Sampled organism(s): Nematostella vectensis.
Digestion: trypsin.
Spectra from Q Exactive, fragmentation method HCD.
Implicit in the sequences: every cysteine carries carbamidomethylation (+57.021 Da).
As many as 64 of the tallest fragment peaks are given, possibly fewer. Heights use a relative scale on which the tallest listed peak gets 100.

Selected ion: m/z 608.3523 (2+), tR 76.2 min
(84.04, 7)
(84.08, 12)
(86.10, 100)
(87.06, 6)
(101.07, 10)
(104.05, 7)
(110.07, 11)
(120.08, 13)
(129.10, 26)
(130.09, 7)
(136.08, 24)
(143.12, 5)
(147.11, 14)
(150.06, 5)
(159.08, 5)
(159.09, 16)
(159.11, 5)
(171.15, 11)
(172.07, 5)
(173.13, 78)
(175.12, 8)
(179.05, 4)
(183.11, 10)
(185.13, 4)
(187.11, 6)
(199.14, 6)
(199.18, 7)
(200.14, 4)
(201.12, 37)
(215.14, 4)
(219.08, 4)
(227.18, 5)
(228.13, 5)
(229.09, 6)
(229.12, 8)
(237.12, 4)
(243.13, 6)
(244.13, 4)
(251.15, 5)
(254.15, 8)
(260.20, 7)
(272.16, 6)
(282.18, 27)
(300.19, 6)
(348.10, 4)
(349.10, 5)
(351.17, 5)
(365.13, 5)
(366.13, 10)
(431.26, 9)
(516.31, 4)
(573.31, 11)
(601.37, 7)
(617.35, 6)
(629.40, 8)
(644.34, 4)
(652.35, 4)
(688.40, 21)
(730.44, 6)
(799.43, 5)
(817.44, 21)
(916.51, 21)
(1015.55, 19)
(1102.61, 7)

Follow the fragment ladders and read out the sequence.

The precursor has m/z 608.3523 and charge 2+, which gives a neutral mass of 1214.690 Da.

The y ions, taken from the C-terminus, build up from water plus a proton (19.018):
y1 147.11: +128.09 = K
y2 260.20: +113.09 = L/I
y4 431.26: +171.06 = possibly G + N
y6 601.37: +170.11 = possibly A + V, or G + L/I
y7 688.40: +87.03 = S
y8 817.44: +129.04 = E
y9 916.51: +99.07 = V
y11 1102.61: +186.10 = possibly S + V
From the end of the y ladder to the whole peptide (MH+): 113.09 = L/I

Stepping through the b ions from the N-terminus, beginning from a proton (1.007):
b2 201.12: +200.11 = possibly L/I + S, or T + V
b3 300.19: +99.07 = V

The complement of y 1102.61 lies 87.03 from b 201.12: S

Together the steps give LSVVES<gap 170.11><gap 171.06>LK, with each open stretch written as its mass. I and L are not distinguished.

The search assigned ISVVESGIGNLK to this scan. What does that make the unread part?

Gap 170.11 -> GI (170.106)
Gap 171.06 -> GN (171.064)
The peptide's calculated mass is 1214.687 Da.

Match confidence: confident
Ions assigned:
147.11 → y1
260.20 → y2
431.26 → y4
601.37 → y6
688.40 → y7
817.44 → y8
916.51 → y9
1102.61 → y11
201.12 → b2
300.19 → b3
129.10 → y1-H2O
130.09 → y1-NH3
799.43 → y8-H2O
183.11 → b2-H2O
282.18 → b3-H2O
173.13 → a2
159.11 → internal-SV-CO
171.15 → internal-VV-CO
172.07 → internal-GN
187.11 → internal-SV
199.14 → internal-VV
200.14 → internal-NL-CO
228.13 → internal-NL
229.12 → internal-VE
84.04 → imm. E-H2O
84.08 → imm. K-NH3
86.10 → imm. L/I
87.06 → imm. N